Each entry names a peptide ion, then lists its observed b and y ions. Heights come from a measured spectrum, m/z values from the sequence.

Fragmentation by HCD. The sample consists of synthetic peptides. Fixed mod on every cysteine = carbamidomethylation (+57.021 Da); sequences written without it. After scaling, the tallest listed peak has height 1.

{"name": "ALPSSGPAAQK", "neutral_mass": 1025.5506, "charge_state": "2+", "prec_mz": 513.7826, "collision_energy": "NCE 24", "productMz": [185.1284, 421.7220, 571.3198, 658.3519, 745.3839, 842.4366], "relInt": [0.030, 1.000, 0.010, 0.030, 0.030, 0.110], "ann": ["b_2", "y_9^2+", "y_6", "y_7", "y_8", "y_9"]}

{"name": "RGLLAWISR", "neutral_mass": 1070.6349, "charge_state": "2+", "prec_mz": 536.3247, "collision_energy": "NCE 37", "productMz": [175.1190, 214.1299, 262.1510, 349.2108, 375.2350, 440.2980, 511.3351, 561.3143, 632.3515, 697.4144, 745.4355, 810.4985, 858.5196, 897.5305, 915.5411], "relInt": [1.000, 0.030, 0.160, 0.040, 0.080, 0.100, 0.540, 0.200, 0.300, 0.840, 0.320, 0.300, 0.190, 0.250, 0.700], "ann": ["y_1", "b_2", "y_2", "b_6^2+", "y_3", "b_4", "b_5", "y_4", "y_5", "b_6", "y_6", "b_7", "y_7", "b_8", "y_8"]}

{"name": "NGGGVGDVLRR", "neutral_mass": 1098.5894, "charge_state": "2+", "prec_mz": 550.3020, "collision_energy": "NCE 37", "productMz": [172.0717, 175.1190, 229.0931, 286.1146, 329.7034, 358.2141, 385.1830, 407.7483, 436.2591, 444.3041, 464.7698, 493.2805, 543.3726, 557.2314, 658.3995, 715.4210, 814.4894, 871.5108, 925.4850, 928.5323], "relInt": [0.454, 1.000, 0.227, 0.567, 0.062, 0.093, 0.041, 0.093, 0.134, 0.031, 0.309, 0.495, 0.443, 0.093, 0.031, 0.299, 0.041, 0.031, 0.237, 0.072], "ann": ["b_2", "y_1", "b_3", "b_4", "y_5^2+", "y_6^2+", "b_5", "y_7^2+", "y_8^2+", "y_3", "y_9^2+", "y_10^2+", "y_4", "b_7", "y_5", "y_6", "y_7", "y_8", "b_10", "y_9"]}

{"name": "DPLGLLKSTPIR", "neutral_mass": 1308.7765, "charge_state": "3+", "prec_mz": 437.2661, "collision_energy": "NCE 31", "productMz": [175.1190, 193.1315, 213.0870, 288.2030, 326.1711, 351.2189, 383.1925, 385.2558, 407.7609, 464.3029, 486.3035, 492.8137, 496.2766, 549.3557, 573.3355, 597.8821, 701.4304, 814.5145, 984.6201], "relInt": [0.140, 0.120, 0.270, 0.040, 0.060, 0.190, 0.060, 0.530, 0.140, 0.070, 0.190, 0.640, 0.060, 0.400, 1.000, 0.070, 0.440, 0.170, 0.040], "ann": ["y_1", "y_3^2+", "b_2", "y_2", "b_3", "y_6^2+", "b_4", "y_3", "y_7^2+", "y_8^2+", "y_4", "y_9^2+", "b_5", "y_10^2+", "y_5", "y_11^2+", "y_6", "y_7", "y_9"]}

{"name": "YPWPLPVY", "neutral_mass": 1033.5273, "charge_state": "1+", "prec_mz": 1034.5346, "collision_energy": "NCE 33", "productMz": [261.1234, 378.2024, 447.2027, 544.2554, 588.3392, 657.3395, 774.4185, 853.4607], "relInt": [0.210, 1.000, 0.370, 0.320, 0.270, 0.290, 0.130, 0.080], "ann": ["b_2", "y_3", "b_3", "b_4", "y_5", "b_5", "y_6", "b_7"]}

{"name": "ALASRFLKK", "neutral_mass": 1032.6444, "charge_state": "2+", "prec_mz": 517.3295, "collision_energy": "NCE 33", "productMz": [147.1128, 185.1284, 256.1656, 275.2078, 388.2918, 425.2689, 444.2767, 481.8109, 499.2987, 646.3671, 691.4614, 759.4512, 778.4934, 849.5305, 887.5461, 962.6146], "relInt": [0.670, 0.370, 0.050, 0.180, 0.020, 0.140, 0.030, 0.200, 0.160, 0.160, 0.030, 0.380, 0.240, 1.000, 0.900, 0.060], "ann": ["y_1", "b_2", "b_3", "y_2", "y_3", "y_7^2+", "b_8^2+", "y_8^2+", "b_5", "b_6", "y_5", "b_7", "y_6", "y_7", "b_8", "y_8"]}